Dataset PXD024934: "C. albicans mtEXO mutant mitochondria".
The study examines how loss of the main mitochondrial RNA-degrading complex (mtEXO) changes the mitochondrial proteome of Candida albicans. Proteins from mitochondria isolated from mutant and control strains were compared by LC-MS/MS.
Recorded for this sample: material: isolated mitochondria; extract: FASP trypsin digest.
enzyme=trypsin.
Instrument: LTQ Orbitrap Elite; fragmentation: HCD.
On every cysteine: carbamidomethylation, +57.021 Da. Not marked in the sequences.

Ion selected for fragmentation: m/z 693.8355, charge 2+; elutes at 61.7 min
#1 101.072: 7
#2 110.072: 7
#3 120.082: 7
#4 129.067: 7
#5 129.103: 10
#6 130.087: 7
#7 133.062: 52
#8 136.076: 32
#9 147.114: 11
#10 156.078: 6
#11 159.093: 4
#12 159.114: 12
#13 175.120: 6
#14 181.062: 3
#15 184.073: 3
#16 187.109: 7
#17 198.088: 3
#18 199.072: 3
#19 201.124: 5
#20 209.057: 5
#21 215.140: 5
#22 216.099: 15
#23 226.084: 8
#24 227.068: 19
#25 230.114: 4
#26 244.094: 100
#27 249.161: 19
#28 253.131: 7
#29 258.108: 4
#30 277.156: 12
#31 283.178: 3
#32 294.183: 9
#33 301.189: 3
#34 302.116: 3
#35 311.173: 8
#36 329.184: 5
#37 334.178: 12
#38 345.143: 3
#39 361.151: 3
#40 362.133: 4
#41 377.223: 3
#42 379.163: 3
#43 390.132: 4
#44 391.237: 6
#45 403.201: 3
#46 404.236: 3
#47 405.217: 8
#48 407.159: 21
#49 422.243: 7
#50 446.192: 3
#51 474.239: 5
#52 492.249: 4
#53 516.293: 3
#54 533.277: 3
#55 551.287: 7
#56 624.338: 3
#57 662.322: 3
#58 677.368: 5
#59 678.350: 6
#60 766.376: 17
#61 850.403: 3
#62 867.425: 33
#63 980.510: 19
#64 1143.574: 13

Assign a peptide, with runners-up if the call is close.
1. DQYLTSQEQFK, probability 0.99

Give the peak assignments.
101.072 (imm(Q)) | 120.082 (imm(F)) | 129.103 (y1-H2O) | 130.087 (y1-NH3) | 136.076 (imm(Y)) | 147.114 (y1) | 215.140 (internal LT) | 216.099 (a2) | 226.084 (b2-H2O) | 227.068 (b2-NH3) | 230.114 (internal QE-CO) | 244.094 (b2) | 258.108 (internal QE) | 277.156 (y2-NH3) | 294.183 (y2) | 345.143 (internal SQE) | 379.163 (a3) | 390.132 (b3-NH3) | 405.217 (y3-NH3) | 407.159 (b3) | 422.243 (y3) | 446.192 (internal TSQE) | 533.277 (y4-H2O) | 551.287 (y4) | 662.322 (y5-NH3) | 766.376 (y6) | 850.403 (y7-NH3) | 867.425 (y7) | 980.510 (y8) | 1143.574 (y9)

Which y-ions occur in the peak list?
y1, y2, y3, y4, y6, y7, y8 and y9.

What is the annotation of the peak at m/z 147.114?
m/z 147.114 is identified as y1, representing the last residue (K), charge 1+.

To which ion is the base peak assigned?
m/z 244.094 = b2; the first 2 residues (DQ), charge 1+.

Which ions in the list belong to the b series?
b2 and b3.